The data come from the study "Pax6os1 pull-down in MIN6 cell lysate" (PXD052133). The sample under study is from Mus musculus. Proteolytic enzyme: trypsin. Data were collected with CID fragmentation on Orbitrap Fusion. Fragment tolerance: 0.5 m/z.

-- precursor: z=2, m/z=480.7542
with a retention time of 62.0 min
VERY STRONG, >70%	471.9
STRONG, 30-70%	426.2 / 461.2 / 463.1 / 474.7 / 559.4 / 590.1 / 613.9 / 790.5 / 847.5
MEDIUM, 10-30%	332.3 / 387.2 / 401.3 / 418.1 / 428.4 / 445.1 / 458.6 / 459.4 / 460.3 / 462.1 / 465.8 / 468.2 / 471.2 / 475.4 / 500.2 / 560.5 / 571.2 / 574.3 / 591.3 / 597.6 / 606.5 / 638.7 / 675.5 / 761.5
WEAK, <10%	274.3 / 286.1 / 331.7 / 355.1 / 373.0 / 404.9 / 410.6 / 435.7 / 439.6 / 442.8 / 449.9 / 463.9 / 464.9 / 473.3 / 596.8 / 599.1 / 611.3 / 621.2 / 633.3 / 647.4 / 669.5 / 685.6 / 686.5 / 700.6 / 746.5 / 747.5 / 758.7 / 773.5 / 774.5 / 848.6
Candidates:
1. IGDTIEFR(+10.01) (prob. 99%)
Modifications: a heavy SILAC label on R8; Bonds covered: 6 of 7; Protein match: NADH-cytochrome b5 reductase 3 (Cyb5r3, Q9DCN2); Residues: 136-143; Species: Mus musculus; Order not shown by the fragments: F7-R8
Fragment assignments: 332.3 y2+, 461.2 y3+, 574.3 y4+, 675.5 y5+, 790.5 y6+, 847.5 y7+, 286.1 b3+, 387.2 b4+, 500.2 b5+, 611.3 b6-H2O+, 471.9 prec-H2O++, 848.6 y7+ iso1